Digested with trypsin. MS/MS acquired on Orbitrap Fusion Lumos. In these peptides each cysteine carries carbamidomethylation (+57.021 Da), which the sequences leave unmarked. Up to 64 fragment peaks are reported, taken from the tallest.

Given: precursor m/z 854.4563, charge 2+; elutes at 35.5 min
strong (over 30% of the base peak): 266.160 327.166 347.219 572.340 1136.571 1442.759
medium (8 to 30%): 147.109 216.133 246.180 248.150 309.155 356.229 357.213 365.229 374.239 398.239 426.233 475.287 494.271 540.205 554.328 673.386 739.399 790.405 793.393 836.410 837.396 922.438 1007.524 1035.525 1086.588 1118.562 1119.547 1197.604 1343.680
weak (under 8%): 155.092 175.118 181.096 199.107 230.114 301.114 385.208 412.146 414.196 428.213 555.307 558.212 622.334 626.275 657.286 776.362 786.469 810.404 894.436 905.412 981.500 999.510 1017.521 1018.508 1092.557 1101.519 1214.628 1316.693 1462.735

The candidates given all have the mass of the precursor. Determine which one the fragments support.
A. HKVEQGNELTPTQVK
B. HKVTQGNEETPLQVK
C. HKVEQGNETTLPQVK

A, namely HKVEQGNELTPTQVK.

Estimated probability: 0.99
Matched peaks: 181.096 = int. TP-18 | 199.107 = int. TP | 230.114 = int. TQ | 246.180 = y2 | 248.150 = b2-18 | 266.160 = b2 | 301.114 = int. GNE | 309.155 = int. PTQ-18 | 327.166 = int. PTQ | 347.219 = b3-18 | 356.229 = y3-18 | 357.213 = y3-17 | 365.229 = b3 | 374.239 = y3 | 414.196 = int. VEQG | 426.233 = int. PTQV | 428.213 = int. TPTQ | 475.287 = y4 | 494.271 = b4 | 554.328 = y5-18 | 555.307 = y5-17 | 572.340 = y5 | 622.334 = b5 | 673.386 = y6 | 776.362 = b7-17 | 786.469 = y7 | 793.393 = b7 | 894.436 = a8 | 905.412 = b8-17 | 922.438 = b8 | 1007.524 = a9 | 1017.521 = b9-18 | 1018.508 = b9-17 | 1035.525 = b9 | 1086.588 = y10 | 1118.562 = b10-18 | 1119.547 = b10-17 | 1136.571 = b10 | 1197.604 = y11-17 | 1214.628 = y11 | 1343.680 = y12 | 1442.759 = y13 | 1462.735 = b13